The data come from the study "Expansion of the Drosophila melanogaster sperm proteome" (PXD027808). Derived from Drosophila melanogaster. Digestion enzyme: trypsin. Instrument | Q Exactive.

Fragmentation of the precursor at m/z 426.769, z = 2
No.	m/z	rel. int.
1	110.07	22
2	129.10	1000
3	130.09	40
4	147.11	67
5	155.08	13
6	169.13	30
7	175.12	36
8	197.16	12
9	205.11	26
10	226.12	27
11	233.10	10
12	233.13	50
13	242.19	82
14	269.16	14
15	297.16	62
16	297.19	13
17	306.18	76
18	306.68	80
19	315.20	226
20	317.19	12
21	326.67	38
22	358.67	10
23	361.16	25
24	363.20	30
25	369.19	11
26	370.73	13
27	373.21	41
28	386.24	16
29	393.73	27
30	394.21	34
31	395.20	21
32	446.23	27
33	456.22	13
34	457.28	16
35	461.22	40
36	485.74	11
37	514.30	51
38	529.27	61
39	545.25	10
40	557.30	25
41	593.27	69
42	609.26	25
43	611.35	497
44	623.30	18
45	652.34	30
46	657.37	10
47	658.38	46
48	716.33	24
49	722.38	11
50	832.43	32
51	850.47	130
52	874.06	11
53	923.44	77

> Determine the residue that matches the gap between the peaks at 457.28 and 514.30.
The difference is 57.02, which corresponds to glycine (G), residue mass 57.02.

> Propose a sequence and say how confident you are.
IKPGAAPAK
How sure: 99%
Other contenders: none in contention

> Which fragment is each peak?
129.10 [y1-H2O], 130.09 [y1-NH3], 147.11 [y1], 226.12 [PGA internal], 242.19 [b2], 297.16 [PGAA internal], 306.18 [y7²⁺], 315.20 [y3], 386.24 [y4], 394.21 [PGAAP internal], 457.28 [y5], 514.30 [y6], 611.35 [y7]

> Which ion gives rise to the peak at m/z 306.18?
The ion y7²⁺ accounts for m/z 306.18: the last 7 residues (PGAAPAK), charge 2+.

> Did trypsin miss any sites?
The peptide contains none.

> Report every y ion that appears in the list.
y1, y3, y4, y5, y6 and y7.